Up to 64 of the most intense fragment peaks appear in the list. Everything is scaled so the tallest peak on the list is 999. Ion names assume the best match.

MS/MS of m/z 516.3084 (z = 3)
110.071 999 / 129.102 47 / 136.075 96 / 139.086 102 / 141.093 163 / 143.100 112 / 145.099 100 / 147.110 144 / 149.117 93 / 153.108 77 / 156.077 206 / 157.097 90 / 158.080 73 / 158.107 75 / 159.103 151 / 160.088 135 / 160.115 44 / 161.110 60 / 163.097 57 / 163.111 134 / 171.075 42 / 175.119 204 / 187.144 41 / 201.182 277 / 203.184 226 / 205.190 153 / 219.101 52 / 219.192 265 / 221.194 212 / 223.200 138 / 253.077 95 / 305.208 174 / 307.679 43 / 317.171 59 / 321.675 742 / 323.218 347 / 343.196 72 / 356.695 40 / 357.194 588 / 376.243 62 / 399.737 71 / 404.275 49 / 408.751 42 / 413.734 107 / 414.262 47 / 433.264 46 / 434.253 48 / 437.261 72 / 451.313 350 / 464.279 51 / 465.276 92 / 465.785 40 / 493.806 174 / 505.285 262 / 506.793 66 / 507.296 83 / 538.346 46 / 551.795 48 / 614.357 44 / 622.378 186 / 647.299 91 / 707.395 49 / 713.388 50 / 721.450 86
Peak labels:
110.071,imm(H)
321.675,b3^2+
357.194,b4^2+
451.313,y1
505.285,b2
622.378,y3
305.208,cleaved tag
413.734,b5^2+
721.450,y4
376.243,b1
713.388,b4
614.357,a3
ID: (+304.21)-AEHALVGNK(+304.21)
Reliability: almost certain, 99%
Next best: nothing close
Error: -3.5 ppm
Intensity explained: 41%
Backbone bonds with an ion: 7 of 8
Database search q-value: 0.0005
Cleavage: one end was not made by the enzyme
Order not fixed by the main ion series: G7-N8

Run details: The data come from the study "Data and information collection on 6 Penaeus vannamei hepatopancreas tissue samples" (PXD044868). The origin of the sample is Penaeus vannamei. Conditions of this sample: material: hepatopancreas; treatment: white spot syndrome virus infection; time: 12 h post infection. Enzyme: trypsin. Spectra from Q Exactive HF.